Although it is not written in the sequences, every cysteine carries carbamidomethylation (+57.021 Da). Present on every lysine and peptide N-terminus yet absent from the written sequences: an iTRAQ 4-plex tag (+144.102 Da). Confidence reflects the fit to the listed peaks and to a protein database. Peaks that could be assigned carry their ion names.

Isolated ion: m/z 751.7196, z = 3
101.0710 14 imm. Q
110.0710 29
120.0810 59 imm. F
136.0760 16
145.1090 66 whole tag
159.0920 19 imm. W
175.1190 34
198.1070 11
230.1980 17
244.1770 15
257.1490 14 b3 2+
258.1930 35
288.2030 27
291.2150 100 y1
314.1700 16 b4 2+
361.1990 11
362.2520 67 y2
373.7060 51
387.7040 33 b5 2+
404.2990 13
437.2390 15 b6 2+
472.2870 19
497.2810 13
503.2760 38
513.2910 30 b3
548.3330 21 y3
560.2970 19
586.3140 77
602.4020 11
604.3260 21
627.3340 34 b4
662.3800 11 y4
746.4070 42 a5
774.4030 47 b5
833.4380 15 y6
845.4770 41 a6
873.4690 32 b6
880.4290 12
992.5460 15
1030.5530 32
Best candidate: RPDNFVFGQSGAGNNWAK
Confidence in the match: 99%
Competing matches: none found
Calculated monoisotopic mass: 2252.1330 Da | Mass error: +1.7 ppm | Explained intensity: 57% | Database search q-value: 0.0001 | Order taken from the database: R1-D3, F7-A12, G13-N14

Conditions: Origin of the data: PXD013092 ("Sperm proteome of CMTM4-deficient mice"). The sample originates from Mus musculus. Cleaved with trypsin. Instrument of acquisition: Q Exactive.